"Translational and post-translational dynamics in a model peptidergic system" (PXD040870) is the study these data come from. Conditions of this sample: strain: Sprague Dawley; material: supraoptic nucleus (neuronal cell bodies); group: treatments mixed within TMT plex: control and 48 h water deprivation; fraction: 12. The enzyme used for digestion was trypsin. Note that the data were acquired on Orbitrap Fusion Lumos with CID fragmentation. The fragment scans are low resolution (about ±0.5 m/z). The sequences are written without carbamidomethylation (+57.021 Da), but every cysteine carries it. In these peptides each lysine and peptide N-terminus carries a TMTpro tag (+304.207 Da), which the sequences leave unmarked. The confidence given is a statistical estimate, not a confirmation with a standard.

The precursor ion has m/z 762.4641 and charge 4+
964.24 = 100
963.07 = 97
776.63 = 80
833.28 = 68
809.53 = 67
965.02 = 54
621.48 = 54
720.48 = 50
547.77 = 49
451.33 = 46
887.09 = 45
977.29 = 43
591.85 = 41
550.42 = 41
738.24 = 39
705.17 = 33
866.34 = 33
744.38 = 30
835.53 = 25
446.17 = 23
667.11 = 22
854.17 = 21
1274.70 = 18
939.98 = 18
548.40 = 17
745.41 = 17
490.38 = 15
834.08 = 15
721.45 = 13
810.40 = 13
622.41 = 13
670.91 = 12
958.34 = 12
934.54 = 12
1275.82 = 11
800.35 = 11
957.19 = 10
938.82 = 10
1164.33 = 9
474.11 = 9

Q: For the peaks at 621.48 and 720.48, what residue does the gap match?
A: The difference is 99.00, which corresponds to valine (V), residue mass 99.07.

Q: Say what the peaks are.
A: y1 +K 451.33, y2 +V 550.42, y3 +A 621.48, y4 +V 720.48, y5 +D 835.53, y6 +V 934.54, y9 +PEN 1274.70, y10^2+ +K 854.17, y12^2+ +FV 977.29, b3^2+ +KLE 490.38, b4^2+ +D 547.77, b6^2+ +FV 670.91, b7^2+ +K 887.09, b9^3+ +PE 667.11, b10^3+ +N 705.17, b11^3+ +V 738.24, b12^2+ +D 1164.33, b12^3+ 776.63, b13^3+ +V 809.53, b14^3+ +A 833.28, b15^3+ +V 866.34, y3 13C 622.41, y4 13C 721.45, y9 13C 1275.82

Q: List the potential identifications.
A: KLEDFVKPENVDVAVK
How sure: 99%

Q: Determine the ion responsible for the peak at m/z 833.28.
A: What appears at m/z 833.28 is b14^3+, namely the first 14 residues (KLEDFVKPENVDVA), charge 3+.

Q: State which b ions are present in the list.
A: b3, b4, b6, b7, b9, b10, b11, b12, b13, b14 and b15.

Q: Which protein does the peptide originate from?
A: Squalene synthase (Fdft1, Q02769), residues 242 to 257.

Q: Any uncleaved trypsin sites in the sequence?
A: Count: 1. Location: after K1.